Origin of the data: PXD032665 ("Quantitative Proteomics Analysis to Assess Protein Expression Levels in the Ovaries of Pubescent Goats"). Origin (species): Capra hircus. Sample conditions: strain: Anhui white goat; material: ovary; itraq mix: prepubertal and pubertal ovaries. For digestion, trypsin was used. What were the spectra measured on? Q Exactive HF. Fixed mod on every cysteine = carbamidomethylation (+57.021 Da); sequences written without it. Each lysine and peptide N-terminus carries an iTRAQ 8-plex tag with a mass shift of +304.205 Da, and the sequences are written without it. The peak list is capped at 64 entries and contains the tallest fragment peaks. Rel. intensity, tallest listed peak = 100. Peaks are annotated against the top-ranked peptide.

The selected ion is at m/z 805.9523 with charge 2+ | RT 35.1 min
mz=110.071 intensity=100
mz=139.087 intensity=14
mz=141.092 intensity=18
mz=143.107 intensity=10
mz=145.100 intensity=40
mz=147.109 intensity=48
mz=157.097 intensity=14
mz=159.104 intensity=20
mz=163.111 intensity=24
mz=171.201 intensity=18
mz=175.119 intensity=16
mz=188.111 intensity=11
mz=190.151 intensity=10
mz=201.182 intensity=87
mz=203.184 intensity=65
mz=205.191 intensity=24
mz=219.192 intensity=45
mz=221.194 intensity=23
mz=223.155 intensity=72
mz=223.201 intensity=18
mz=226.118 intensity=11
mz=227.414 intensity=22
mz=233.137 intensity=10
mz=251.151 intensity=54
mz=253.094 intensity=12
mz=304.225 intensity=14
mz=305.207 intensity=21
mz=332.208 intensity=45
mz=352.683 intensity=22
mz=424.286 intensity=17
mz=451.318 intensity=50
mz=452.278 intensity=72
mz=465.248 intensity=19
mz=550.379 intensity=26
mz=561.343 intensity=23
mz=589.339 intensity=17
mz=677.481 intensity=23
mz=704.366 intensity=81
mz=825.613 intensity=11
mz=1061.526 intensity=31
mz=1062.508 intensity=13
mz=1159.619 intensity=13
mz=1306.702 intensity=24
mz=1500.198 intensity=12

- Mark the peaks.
  451.318 = y1, 550.379 = y2, 1159.619 = y7, 452.278 = b1, 589.339 = b2, 704.366 = b3, 1061.526 = b6, 424.286 = a1, 561.343 = a2, 110.071 = imm H

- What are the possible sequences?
  FHDIEDVK
How sure: very likely

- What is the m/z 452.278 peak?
  The peak at m/z 452.278 comes from b1, that is, the first residue (F), charge 1+.

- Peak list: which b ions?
  b1, b2, b3 and b6.